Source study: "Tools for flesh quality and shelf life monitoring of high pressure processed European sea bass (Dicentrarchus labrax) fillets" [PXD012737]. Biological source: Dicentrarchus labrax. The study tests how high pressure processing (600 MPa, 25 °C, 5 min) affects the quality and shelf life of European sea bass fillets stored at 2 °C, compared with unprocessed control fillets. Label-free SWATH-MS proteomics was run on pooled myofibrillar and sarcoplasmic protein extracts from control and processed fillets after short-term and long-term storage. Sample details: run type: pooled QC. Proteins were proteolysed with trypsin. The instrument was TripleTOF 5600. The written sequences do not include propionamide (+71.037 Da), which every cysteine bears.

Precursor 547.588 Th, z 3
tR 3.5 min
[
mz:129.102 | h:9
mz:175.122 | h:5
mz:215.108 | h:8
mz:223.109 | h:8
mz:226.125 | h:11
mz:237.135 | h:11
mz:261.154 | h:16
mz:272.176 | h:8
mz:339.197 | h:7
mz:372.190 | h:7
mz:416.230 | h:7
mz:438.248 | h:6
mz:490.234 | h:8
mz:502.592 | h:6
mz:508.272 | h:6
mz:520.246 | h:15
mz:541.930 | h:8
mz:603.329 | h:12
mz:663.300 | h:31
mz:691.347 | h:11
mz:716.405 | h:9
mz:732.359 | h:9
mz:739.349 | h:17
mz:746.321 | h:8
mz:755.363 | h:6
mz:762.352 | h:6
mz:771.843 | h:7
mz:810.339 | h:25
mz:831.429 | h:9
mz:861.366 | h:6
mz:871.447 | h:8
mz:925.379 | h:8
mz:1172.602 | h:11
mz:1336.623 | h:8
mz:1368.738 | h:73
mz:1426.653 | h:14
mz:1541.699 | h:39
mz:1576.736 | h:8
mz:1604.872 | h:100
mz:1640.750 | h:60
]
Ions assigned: y(1)-H2O (129.102), b(2) (215.108), y(2) (261.154), y(3)-H2O (372.190), b(5) (603.329), y(6) (663.300), b(6) (716.405), y(13)-H2O^2+ (762.352), y(7) (810.339), b(7) (831.429), y(8)-CH4SO (861.366), y(8) (925.379), y(12) (1426.653), y(13) (1541.699)
Proposed peptides: {"VDKLM[Oxidation]LDM[Oxidation]DGTENK": 0.99}
Modified residues: oxidation on M5 and oxidation on M8
Elemental formula: C66H113N17O27S2
Share of listed intensity explained: 32%
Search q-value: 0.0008
Taxon: Dicentrarchus labrax
Precursor neutral mass: 1639.742 Da
Stretches of unproven order: K3-M5, D9-E12, N13-K14